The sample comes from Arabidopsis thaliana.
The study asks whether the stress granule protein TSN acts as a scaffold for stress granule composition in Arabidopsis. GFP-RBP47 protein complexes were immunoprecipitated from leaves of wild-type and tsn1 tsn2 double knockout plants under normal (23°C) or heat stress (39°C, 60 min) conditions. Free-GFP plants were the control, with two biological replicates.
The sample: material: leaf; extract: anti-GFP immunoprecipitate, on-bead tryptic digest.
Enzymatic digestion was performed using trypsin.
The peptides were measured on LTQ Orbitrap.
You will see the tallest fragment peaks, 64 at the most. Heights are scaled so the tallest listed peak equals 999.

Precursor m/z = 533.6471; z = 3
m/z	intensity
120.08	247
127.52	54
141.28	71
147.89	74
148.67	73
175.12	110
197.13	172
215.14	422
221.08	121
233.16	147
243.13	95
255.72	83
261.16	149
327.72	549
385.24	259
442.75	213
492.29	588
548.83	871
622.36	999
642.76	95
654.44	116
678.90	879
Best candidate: EIIFLVDDIPIRR
Confidence: 99%
Elemental formula: C74H123N19O20
Monoisotopic mass: 1597.9192 Da
Precursor error: +0.2 ppm
Intensity explained: 88%
Bonds covered: 8 of 12
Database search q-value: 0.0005
Source protein: Probable xyloglucan endotransglucosylase/hydrolase protein 32 (XTH32, Q9SJL9)
Protein positions: 176-188
Protein's organism: Arabidopsis thaliana
Residues the ladder does not order: E1-I2, I9-R12
Peak assignments: {"120.08": "imm F", "175.12": "y1", "215.14": "a2", "233.16": "internal IF-CO", "243.13": "b2", "261.16": "internal IF", "327.72": "y5++", "385.24": "y6++", "442.75": "y7++", "492.29": "y8++", "548.83": "y9++", "622.36": "y10++", "654.44": "y5", "678.90": "y11++"}